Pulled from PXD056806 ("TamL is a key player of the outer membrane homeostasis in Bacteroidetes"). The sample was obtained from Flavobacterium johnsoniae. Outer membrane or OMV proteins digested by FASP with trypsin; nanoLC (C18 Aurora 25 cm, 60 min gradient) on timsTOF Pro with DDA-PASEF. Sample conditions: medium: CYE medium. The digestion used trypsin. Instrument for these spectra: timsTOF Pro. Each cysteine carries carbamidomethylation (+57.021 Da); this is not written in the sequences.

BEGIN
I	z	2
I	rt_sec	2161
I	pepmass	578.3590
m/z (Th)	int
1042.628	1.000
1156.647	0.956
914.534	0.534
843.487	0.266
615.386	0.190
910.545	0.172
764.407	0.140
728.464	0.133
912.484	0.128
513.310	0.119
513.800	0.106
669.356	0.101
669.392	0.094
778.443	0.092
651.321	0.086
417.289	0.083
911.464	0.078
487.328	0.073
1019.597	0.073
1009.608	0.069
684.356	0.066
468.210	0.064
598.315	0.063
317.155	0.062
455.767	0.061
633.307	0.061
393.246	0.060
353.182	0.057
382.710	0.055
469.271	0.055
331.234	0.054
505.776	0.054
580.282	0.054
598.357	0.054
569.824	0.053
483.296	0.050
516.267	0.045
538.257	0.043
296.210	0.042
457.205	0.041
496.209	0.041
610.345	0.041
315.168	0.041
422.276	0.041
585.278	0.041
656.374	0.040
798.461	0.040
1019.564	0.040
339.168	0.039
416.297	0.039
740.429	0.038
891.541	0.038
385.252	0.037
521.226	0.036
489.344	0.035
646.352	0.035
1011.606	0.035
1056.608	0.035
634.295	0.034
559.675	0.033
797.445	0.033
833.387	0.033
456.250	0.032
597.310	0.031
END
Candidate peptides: {"IKADIQAGLVK": 0.99}
Mods: none; Chemical formula: C52H94N14O15; Monoisotopic mass: 1154.7023 Da; Precursor mass error: +1.0 ppm; Matched intensity: 44%; Bonds covered: 10 of 10; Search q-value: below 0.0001; From protein: T9SS C-terminal target domain-containing protein (SAMN05444388_104392, A0A1M5N246); Taxon: Flavobacterium johnsoniae; Order not shown by the fragments: none
Peaks accounted for: 315.168: internal KAD; 455.767: b9++; 487.328: y5; 513.310: y10-NH3++; 598.357: y6-NH3; 615.386: y6; 669.392: b6; 728.464: y7; 740.429: b7; 797.445: b8; 843.487: y8; 910.545: b9; 914.534: y9; 1009.608: b10; 1042.628: y10